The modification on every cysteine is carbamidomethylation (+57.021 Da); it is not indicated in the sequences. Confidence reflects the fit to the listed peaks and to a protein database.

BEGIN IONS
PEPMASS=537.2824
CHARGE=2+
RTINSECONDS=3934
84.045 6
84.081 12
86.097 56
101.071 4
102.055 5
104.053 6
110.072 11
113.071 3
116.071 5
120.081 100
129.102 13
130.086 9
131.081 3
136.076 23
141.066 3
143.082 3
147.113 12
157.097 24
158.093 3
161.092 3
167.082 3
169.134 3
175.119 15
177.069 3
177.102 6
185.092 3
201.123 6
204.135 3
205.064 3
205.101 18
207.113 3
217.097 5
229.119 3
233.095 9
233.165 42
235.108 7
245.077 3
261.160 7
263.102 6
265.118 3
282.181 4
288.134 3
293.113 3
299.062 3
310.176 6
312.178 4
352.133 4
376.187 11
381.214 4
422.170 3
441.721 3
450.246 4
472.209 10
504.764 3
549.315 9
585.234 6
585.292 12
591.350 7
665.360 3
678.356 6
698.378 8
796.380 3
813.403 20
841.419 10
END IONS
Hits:
1. FIDILCHR (prob. 0.99)
Chemical formula: C48H76N14O12S; Calculated mass: 1072.5488 Da; Matched intensity: 52%; Cleavages seen: 6 of 7; Protein: Annexin (anxa3b, A0A8C4DGW2); Taxon: Dicentrarchus labrax; Order not shown by the fragments: F1-I2
Peak labels:
m/z 86.097: Imm-L/I
m/z 110.072: Imm-H
m/z 120.081: Imm-F
m/z 158.093: y1-NH3
m/z 175.119: y1
m/z 201.123: internal-ID-CO
m/z 229.119: internal-ID
m/z 233.165: a2
m/z 261.160: b2
m/z 312.178: y2
m/z 376.187: b3
m/z 472.209: y3
m/z 585.292: y4
m/z 698.378: y5
m/z 796.380: y6-NH3
m/z 813.403: y6
Another precursor seems to contribute: TMYEVFQR, charge 2, m/z 537.26; its peaks: b2 233.095, y3 450.246, y4 549.315, y5 678.356, y6 841.419

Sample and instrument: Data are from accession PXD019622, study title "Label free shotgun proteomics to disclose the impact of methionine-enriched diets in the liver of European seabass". Sample source (organism): Dicentrarchus labrax. Conditions of this sample: material: liver; time: 85 days of feeding. Digestion of the proteins employed trypsin. Spectrometer: Q Exactive.